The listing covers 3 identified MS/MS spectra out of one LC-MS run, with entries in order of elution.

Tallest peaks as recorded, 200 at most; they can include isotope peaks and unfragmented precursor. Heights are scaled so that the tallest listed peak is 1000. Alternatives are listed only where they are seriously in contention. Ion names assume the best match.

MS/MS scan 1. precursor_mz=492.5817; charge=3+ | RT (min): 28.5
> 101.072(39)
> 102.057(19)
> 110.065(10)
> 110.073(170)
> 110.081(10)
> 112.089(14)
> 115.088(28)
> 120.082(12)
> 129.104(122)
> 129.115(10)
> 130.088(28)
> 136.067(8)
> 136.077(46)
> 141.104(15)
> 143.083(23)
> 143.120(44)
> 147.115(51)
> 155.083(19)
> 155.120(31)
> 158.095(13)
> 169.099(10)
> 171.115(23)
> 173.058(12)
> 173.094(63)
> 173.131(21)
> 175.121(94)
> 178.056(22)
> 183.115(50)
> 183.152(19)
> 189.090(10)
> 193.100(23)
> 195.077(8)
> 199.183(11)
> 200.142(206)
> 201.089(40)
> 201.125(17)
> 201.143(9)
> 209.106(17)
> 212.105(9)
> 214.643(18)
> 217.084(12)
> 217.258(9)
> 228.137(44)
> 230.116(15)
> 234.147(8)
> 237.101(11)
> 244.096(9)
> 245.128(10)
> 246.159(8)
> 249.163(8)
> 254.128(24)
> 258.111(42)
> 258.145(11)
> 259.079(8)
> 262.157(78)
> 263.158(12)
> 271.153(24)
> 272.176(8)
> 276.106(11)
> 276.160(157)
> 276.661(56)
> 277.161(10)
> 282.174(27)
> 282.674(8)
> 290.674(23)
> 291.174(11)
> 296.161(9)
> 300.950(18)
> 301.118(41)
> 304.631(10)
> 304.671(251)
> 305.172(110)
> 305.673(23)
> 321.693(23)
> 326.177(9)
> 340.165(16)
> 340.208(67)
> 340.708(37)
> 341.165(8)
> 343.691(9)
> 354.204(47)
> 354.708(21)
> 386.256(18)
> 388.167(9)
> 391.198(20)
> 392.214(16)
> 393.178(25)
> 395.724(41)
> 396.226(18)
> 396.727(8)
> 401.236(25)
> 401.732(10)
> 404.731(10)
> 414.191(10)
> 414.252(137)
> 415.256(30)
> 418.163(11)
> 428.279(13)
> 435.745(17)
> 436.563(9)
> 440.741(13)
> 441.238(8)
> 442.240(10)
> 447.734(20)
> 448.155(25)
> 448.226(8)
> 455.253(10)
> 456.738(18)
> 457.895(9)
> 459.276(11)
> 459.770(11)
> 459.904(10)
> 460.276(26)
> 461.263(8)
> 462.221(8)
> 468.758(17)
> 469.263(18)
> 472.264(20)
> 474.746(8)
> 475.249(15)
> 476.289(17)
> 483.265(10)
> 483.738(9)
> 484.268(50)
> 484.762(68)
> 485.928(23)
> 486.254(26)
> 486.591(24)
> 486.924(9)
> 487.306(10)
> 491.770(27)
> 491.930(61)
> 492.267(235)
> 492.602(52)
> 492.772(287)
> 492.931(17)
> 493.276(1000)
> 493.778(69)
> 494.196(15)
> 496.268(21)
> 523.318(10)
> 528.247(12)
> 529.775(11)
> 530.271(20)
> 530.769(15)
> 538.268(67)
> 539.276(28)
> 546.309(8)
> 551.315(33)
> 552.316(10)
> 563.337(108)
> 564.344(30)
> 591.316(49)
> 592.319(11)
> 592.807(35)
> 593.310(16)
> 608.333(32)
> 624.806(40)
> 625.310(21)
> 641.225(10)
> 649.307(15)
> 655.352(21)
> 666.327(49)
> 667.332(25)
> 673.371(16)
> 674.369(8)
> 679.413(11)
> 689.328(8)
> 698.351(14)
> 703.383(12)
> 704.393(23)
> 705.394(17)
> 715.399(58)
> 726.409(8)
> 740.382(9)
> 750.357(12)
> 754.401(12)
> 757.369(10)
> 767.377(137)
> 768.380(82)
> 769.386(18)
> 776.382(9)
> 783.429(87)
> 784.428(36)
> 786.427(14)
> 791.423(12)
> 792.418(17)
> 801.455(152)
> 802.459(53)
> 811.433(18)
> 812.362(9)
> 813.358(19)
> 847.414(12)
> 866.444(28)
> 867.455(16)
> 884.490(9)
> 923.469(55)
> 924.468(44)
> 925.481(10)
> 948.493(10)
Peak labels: y1 +K (147.115), y4 +NSK (476.289), y5 +D (591.316), y5^2+ (296.161), y7 +PL (801.455), y7^2+ (401.236), y8 +M(ox) (948.493), y8^2+ (474.746), y11^2+ +GDQ (624.806), b2 +NL (228.137), b5 +GDQ (528.247), y1-H2O (129.104), y1-NH3 (130.088), y8-CH4SO (884.490), y9-H2O^2+ (529.775), y9-NH3^2+ (530.271), y11-CH4SO^2+ (592.807), a2 (200.142), Imm-Q (101.072), a2 iso1 (201.143), y9-NH3^2+ iso1 (530.769), y5 iso1 (592.319), y11-CH4SO^2+ iso1 (593.310), y11^2+ iso1 (625.310), y7 iso1 (802.459)
Call: NLGDQM(ox)PLDNSKK
Confidence: 99%
Theoretical neutral mass: 1474.7086 Da

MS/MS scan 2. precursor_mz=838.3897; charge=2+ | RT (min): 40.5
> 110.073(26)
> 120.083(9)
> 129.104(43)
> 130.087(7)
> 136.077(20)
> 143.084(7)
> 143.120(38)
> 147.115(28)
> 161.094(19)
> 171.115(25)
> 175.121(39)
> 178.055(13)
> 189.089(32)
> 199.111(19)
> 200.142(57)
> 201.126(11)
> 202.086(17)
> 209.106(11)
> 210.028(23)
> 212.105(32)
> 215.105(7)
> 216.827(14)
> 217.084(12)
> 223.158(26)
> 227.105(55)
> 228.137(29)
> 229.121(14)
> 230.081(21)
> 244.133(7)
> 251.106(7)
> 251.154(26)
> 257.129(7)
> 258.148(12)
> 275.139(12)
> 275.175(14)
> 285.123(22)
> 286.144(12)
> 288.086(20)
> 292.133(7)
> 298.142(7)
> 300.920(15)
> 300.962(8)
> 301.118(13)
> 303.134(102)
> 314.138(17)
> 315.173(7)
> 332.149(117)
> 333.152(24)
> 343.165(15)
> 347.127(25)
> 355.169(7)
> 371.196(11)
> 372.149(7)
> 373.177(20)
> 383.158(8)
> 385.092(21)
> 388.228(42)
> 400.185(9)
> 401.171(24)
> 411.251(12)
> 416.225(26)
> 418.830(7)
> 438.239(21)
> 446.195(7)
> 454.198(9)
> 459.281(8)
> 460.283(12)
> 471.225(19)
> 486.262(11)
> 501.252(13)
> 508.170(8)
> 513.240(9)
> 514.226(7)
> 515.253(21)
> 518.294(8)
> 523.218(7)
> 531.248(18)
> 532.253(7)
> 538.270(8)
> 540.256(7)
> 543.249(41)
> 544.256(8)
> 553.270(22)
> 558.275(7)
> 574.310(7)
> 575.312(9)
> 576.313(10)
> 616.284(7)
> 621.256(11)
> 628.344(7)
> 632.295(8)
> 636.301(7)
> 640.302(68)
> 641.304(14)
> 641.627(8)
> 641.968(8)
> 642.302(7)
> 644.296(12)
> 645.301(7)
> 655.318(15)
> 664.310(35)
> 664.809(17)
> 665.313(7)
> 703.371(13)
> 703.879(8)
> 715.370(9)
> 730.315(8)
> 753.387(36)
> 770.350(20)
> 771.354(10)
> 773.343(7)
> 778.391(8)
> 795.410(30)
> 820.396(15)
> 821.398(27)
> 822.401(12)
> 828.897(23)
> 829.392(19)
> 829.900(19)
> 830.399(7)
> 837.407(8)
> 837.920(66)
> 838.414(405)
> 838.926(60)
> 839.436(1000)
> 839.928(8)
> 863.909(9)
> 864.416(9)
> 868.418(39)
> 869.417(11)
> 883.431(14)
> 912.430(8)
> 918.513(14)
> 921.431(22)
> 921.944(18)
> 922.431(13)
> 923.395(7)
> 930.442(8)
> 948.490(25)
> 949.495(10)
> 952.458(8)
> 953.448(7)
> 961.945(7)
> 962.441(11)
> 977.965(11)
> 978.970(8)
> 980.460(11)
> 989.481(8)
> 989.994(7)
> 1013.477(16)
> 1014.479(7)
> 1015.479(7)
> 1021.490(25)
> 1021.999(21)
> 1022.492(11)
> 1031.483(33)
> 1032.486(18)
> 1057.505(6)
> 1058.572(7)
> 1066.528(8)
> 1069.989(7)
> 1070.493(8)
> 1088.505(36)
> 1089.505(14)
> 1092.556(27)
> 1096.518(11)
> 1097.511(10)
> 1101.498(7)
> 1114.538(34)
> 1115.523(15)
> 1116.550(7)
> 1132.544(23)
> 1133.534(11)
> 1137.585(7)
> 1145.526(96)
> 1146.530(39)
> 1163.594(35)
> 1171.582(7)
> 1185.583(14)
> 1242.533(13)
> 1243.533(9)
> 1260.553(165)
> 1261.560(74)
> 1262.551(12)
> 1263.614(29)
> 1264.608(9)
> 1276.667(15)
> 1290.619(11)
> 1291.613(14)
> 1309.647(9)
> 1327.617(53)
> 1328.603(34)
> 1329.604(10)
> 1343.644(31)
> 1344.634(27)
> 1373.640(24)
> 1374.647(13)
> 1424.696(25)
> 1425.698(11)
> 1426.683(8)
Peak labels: y1 +K (147.115), y2 +Q (275.175), y3 +Y (438.239), y4 +D (553.270), y5 +S (640.302), y6 +I (753.387), y7 +D (868.418), y8 +Y (1031.483), y9 +G (1088.505), y10 +G (1145.526), y11 +D (1260.553), y12 +I (1373.640), b2 +TS (189.089), b3 +N (303.134), b5 +ID (531.248), y1-H2O (129.104), y1-NH3 (130.087), y2-NH3 (258.148), y8-H2O (1013.477), y11-H2O (1242.533), b3-H2O (285.123), b5-H2O (513.240), b5-NH3 (514.226), a2 (161.094), a3 (275.139), int. DGG (230.081), int. IDG (286.144), int. SNI (315.173), int. NID (343.165), int. NIDG (400.185), Imm-Y (136.077), b5 iso1 (532.253), y5 iso1 (641.304), y5 iso2 (642.302), y7 iso1 (869.417), y8-H2O iso1 (1014.479), y8-H2O iso2 (1015.479), y8 iso1 (1032.486), y9 iso1 (1089.505), y10 iso1 (1146.530), y11-H2O iso1 (1243.533), y11 iso1 (1261.560), y12 iso1 (1374.647)
Call: TSNIDGGYDISDYQK
Confidence: 99%
Theoretical neutral mass: 1674.7373 Da

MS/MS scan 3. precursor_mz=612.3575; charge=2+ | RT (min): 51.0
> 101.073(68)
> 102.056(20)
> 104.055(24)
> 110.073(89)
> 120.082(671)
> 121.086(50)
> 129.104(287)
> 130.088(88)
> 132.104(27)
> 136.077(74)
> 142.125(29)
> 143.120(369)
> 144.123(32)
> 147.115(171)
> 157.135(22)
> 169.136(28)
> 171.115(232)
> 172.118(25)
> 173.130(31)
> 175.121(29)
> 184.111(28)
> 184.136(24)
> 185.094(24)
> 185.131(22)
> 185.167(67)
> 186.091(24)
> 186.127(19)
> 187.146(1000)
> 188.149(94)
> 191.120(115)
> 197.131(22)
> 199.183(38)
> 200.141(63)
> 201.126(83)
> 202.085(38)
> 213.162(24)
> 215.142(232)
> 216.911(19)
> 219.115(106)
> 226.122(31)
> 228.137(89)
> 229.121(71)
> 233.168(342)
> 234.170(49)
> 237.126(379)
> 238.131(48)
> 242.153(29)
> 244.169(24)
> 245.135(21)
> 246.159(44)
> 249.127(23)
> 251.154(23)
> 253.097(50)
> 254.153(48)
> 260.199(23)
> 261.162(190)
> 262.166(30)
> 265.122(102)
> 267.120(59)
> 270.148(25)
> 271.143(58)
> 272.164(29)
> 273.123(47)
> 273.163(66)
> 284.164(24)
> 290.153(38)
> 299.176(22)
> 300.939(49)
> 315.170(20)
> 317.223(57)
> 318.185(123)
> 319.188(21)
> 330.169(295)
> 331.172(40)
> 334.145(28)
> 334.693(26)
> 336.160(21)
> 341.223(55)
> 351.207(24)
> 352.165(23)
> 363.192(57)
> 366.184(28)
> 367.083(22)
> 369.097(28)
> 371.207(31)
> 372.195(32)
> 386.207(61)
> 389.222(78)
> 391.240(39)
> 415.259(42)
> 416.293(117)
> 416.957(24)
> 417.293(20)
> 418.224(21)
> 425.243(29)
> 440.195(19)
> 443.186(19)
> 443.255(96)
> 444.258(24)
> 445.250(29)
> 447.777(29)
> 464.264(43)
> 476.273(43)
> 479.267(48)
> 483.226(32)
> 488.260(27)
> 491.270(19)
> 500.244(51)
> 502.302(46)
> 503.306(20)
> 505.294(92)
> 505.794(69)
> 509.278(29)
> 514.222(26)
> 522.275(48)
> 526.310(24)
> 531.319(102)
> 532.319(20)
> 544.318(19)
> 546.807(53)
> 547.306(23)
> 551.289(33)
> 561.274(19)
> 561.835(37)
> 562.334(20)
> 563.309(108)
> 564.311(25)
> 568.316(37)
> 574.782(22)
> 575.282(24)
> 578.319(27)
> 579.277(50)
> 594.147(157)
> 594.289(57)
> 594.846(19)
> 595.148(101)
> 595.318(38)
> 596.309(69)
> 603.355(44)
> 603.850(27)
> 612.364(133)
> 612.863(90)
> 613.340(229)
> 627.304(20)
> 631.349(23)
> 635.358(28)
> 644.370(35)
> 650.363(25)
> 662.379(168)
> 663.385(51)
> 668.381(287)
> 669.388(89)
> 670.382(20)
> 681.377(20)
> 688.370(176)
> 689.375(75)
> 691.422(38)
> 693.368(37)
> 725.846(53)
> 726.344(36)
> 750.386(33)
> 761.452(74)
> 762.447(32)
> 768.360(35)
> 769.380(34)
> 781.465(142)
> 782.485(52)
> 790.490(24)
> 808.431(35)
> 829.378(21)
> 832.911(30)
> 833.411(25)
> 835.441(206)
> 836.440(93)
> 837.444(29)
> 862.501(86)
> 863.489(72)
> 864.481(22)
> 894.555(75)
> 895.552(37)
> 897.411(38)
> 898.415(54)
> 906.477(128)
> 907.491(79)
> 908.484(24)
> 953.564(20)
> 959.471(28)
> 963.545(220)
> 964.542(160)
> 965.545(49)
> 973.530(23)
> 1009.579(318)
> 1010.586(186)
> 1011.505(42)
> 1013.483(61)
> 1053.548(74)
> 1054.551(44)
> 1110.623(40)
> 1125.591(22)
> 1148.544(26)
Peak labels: y1 +K (147.115), y2 +L (260.199), y3 +G (317.223), y4 +V (416.293), y5 +D (531.319), y6 +H (668.381), y6^2+ (334.693), y7 +I (781.465), y7^2+ (391.240), y8 +L (894.555), y8^2+ (447.777), y9 +D (1009.579), y9^2+ (505.294), y10^2+ +I (561.835), b2 +TI (215.142), b3 +D (330.169), b4 +L (443.255), b7 +IHD (808.431), y1-H2O (129.104), y1-NH3 (130.088), y6-H2O (650.363), b2-H2O (197.131), b4-H2O (425.243), b8-H2O^2+ (445.250), a2 (187.146), a4 (415.259), p-H2O^2+ (603.355), p^2+ (612.364), int. HDV (352.165), int. IHD (366.184), int. DLIH (479.267), Imm-H (110.073), a2 iso1 (188.149), b3 iso1 (331.172), y4 iso1 (417.293), b4 iso1 (444.258), y9^2+ iso1 (505.794), y5 iso1 (532.319), y10^2+ iso1 (562.334), p^2+ iso1 (612.863), y6 iso1 (669.388), y8 iso1 (895.552), y9 iso1 (1010.586)
Call: TIDLIHDVGLK
Confidence: 90%
Theoretical neutral mass: 1222.6921 Da

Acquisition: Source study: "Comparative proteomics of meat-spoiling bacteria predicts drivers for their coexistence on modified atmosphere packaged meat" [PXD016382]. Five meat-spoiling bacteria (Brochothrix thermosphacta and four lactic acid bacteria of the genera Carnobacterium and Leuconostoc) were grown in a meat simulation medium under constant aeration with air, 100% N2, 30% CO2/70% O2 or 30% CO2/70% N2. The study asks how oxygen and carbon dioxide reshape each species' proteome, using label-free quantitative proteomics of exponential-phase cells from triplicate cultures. Sample conditions: material: bacterial cells; medium: meat simulation medium; time: exponential growth phase. Digestion was done with trypsin. MS instrument: Q Exactive HF-X | fragmentation: HCD.